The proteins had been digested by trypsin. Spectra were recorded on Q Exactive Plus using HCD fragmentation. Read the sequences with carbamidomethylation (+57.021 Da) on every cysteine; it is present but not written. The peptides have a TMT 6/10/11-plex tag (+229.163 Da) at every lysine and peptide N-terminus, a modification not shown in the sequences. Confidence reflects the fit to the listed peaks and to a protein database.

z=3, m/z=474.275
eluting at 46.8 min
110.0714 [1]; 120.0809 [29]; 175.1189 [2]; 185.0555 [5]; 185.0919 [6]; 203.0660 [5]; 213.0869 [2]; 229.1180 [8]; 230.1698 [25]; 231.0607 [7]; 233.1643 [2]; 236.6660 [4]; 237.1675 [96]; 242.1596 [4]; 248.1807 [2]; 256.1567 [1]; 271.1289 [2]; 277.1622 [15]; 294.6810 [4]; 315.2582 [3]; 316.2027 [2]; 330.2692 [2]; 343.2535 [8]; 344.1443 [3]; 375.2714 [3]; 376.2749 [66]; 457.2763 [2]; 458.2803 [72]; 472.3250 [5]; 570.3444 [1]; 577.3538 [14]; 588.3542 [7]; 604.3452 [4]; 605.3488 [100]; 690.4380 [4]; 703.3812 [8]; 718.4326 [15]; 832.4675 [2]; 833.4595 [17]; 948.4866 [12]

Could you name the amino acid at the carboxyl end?
Lysine [K].

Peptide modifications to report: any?
No, there is none to report.

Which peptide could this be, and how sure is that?
LDFLDDPK
Match confidence: almost certain, 99%

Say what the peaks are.
376.2749 is y1 | 237.1675 is y2²⁺ | 588.3542 is y3 | 294.6810 is y3²⁺ | 703.3812 is y4 | 343.2535 is b1 | 458.2803 is b2 | 605.3488 is b3 | 718.4326 is b4 | 833.4595 is b5 | 948.4866 is b6 | 570.3444 is y3-H2O | 315.2582 is a1 | 577.3538 is a3 | 690.4380 is a4 | 185.0919 is internal-DP-CO | 203.0660 is internal-DD-CO | 213.0869 is internal-DP | 229.1180 is internal-LD | 231.0607 is internal-DD | 344.1443 is internal-LDD | 120.0809 is immonium F | 230.1698 is whole tag

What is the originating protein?
Glycine betaine ABC transporter substrate-binding protein (E8L03_18635, A0ABX6NLA8), residues 230 to 237 (shared; other genes: 1).

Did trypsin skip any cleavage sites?
Count: 0.

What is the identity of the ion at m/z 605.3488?
The peak at m/z 605.3488 is assigned to b3, which represents the first 3 residues (LDF), charge 1+.